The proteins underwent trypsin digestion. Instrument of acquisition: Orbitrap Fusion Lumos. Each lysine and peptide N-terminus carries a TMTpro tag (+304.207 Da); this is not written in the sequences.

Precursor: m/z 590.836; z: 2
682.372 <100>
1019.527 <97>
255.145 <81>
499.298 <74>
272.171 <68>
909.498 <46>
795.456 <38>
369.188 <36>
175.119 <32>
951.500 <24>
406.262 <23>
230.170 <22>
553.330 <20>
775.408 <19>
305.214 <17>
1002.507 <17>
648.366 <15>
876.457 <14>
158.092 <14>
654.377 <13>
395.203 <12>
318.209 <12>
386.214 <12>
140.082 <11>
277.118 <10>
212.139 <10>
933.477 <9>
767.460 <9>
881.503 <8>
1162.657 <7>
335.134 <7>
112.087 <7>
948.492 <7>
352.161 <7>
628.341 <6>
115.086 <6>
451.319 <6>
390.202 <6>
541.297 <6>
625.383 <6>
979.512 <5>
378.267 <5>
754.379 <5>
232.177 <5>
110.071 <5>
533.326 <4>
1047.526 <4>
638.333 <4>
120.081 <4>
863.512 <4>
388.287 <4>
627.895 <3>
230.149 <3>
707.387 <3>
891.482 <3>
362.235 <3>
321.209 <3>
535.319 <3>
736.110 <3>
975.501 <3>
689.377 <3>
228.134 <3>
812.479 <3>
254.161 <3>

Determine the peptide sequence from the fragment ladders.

The precursor's neutral mass is 1179.657 Da, given m/z 590.836 and charge 2+.

y ions in order from the C-terminus, measured from water plus a proton (19.018):
y1 175.119: +156.101 = R
y2 272.171: +97.052 = P
y3 386.214: +114.043 = N
y4 499.298: +113.084 = L/I
y5 628.341: +129.043 = E
y6 775.408: +147.067 = F
Delta (MH+ - last y): 405.26 = T with the terminal +304.21

b ladder as read from the N-terminus, with a proton (1.007) as the base:
b1 406.262: +405.255 = T with the terminal +304.21
b2 553.330: +147.068 = F
b3 682.372: +129.042 = E
b4 795.456: +113.084 = L/I
b5 909.498: +114.042 = N
Step from the last b ion to MH+ less water: 253.16 = a gap consistent with P + R

The peptide that matches is TFEINPR, with a calculated mass of 1179.657 Da. Telling L from I takes more than these masses.

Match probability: 0.99
Annotated peaks:
682.37,b3
255.15,y2-NH3
499.30,y4
272.17,y2
909.50,b5
795.46,b4
369.19,y3-NH3
175.12,y1
406.26,b1
553.33,b2
775.41,y6
305.21,tag ion
158.09,y1-NH3
654.38,a3
386.21,y3
277.12,internal FE
767.46,a4
881.50,a5
112.09,imm. R-NH3
628.34,y5
390.20,internal FEI
378.27,a1
120.08,imm. F
891.48,b5-H2O
535.32,b2-H2O
228.13,internal IN
254.16,y2-H2O